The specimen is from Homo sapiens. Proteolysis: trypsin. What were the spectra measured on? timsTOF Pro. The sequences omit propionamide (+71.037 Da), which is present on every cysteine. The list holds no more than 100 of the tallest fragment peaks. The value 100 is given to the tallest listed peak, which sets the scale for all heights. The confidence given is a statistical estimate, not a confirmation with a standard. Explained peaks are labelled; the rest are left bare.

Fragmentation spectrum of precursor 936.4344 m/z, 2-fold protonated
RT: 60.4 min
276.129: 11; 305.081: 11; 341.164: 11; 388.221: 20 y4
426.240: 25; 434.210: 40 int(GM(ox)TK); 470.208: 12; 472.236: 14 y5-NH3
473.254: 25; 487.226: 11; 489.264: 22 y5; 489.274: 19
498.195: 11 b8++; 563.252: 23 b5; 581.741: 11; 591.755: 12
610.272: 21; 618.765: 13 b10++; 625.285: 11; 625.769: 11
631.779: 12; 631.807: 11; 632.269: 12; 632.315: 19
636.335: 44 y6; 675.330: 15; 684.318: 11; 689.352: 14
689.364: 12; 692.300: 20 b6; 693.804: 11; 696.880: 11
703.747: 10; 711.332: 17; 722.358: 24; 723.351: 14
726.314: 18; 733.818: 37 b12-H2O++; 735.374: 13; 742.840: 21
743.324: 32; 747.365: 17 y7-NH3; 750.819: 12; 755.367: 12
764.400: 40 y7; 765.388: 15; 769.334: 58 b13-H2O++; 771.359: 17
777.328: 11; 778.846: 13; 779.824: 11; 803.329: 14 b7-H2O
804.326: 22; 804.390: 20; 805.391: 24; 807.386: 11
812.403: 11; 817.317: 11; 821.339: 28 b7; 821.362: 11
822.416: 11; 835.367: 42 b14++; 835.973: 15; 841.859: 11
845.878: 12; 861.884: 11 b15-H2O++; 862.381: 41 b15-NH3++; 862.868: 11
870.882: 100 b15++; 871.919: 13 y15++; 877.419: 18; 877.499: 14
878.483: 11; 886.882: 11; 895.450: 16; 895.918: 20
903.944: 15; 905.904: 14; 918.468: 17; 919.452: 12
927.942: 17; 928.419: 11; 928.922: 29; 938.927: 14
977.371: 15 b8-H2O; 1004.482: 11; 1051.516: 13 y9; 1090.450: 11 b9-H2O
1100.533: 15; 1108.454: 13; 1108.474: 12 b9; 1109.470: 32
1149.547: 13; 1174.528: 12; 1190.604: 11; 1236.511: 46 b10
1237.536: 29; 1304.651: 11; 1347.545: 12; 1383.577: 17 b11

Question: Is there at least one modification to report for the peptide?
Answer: Yes - oxidation on M3.

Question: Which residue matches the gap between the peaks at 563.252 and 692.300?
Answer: The gap comes to 129.048. The residue that fits is glutamate (E), residue mass 129.043.

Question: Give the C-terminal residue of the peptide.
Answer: L/I, that is, leucine or isoleucine.

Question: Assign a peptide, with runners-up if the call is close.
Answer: EGM(ox)TKEECLQFTANAL - 99%

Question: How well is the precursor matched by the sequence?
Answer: The calculated m/z comes out at 936.4293, for an error of +5.4 ppm.